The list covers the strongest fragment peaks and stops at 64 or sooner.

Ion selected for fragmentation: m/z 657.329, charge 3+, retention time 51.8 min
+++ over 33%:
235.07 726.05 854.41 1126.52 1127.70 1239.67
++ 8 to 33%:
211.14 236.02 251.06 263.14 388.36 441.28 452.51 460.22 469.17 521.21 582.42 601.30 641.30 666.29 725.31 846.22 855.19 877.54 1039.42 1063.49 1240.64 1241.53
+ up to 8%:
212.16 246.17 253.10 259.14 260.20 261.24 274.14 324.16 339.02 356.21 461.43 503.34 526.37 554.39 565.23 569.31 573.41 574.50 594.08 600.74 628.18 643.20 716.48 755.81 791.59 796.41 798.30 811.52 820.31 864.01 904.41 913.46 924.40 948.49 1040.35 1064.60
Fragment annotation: 388.36 -> y3, 503.34 -> y4, 666.29 -> y5, 924.40 -> y7, 1039.42 -> y8, 1126.52 -> y9, 1239.67 -> y10, 854.41 -> y15 2+, 263.14 -> b2, 521.21 -> b5, 716.48 -> y12-H2O 2+, 601.30 -> b6-NH3, 913.46 -> b9-H2O, 235.07 -> a2, 725.31 -> y12 2+ or b13-H2O 2+, 1040.35 -> y8 isotope, 1127.70 -> y9 isotope, 1240.64 -> y10 isotope
Possible sequences:
- YVSGNPILSDEEYDKLK [0.99]
Modified residues: none
Chemical formula: C88H136N20O31
Theoretical neutral mass: 1968.9680 Da
Backbone bonds with an ion: 9 of 16
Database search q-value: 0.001
Termini: one end was not made by the enzyme
Residues the ladder does not order: Y1-V2, S3-N5, P6-I7, K15-K17

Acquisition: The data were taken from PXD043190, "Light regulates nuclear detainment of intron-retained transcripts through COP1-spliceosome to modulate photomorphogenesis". Species of origin: Arabidopsis thaliana. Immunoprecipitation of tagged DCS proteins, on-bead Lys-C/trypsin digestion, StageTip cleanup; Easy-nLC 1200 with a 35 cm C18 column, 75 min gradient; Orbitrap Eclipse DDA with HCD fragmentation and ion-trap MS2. Recorded for this sample: genotype: DCS6 overexpression (YFP tag); treatment: immunoprecipitation bait DCS6 (YFP tag). Proteolysis was carried out with trypsin. Precursors were fragmented using HCD. Low-resolution MS/MS; allow 0.5 m/z on fragment masses.